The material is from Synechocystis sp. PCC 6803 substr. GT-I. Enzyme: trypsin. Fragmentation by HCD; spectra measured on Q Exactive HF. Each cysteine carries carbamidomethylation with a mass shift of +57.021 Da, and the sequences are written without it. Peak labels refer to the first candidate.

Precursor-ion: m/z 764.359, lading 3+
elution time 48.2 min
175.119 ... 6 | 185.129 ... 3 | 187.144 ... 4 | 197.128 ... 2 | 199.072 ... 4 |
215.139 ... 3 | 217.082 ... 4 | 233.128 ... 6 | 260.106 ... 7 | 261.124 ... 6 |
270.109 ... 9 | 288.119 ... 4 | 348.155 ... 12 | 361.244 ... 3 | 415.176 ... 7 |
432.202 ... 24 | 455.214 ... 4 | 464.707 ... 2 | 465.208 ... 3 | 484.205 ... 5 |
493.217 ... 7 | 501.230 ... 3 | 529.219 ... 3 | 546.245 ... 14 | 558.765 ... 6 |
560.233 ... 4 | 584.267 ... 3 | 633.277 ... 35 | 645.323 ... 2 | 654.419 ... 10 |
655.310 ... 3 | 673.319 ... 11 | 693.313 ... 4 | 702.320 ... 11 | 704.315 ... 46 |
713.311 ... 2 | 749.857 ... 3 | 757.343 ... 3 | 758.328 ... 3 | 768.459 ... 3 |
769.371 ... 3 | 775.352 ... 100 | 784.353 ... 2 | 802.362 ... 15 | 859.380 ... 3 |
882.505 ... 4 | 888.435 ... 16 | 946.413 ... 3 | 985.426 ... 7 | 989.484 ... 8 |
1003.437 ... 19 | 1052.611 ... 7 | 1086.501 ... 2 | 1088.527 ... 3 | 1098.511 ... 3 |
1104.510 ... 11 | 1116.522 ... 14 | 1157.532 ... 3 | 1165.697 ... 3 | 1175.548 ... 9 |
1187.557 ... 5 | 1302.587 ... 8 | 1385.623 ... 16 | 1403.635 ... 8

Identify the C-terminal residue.
R (arginine).

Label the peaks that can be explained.
mz,ion
175.119,y1
432.202,y3
546.245,y4
633.277,y5
704.315,y6
775.352,y7
888.435,y8
989.484,y9
1104.510,y10
1175.548,y11
261.124,b2
348.155,b3
560.233,b5
673.319,b6
802.362,b7
859.380,b8
946.413,b9
1003.437,b10
1116.522,b11
1187.557,b12
1302.587,b13
1403.635,b14
415.176,y3-NH3
529.219,y4-NH3
757.343,y7-H2O
758.328,y7-NH3
1086.501,y10-H2O
1157.532,y11-H2O
655.310,b6-H2O
784.353,b7-H2O
985.426,b10-H2O
1098.511,b11-H2O
1385.623,b14-H2O
233.128,a2
645.323,a6
1088.527,a11
185.129,int(IA)
187.144,int(TI-CO)
197.128,int(TI-H2O)
199.072,int(DT-H2O)
215.139,int(TI)
217.082,int(DT)
270.109,int(ADT-H2O)
288.119,int(ADT)
455.214,int(PDLE)

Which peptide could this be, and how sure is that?
PYSPDLEGSGIADTIAASNPCR (confidence 99%)

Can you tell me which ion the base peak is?
That's y7 at m/z 775.352, in other words the last 7 residues (AASNPCR), charge 1+.

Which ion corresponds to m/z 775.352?
m/z 775.352 is y7: the last 7 residues (AASNPCR), charge 1+.

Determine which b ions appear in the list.
b2, b3, b5, b6, b7, b8, b9, b10, b11, b12, b13 and b14.

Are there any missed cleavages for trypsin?
Count: 0.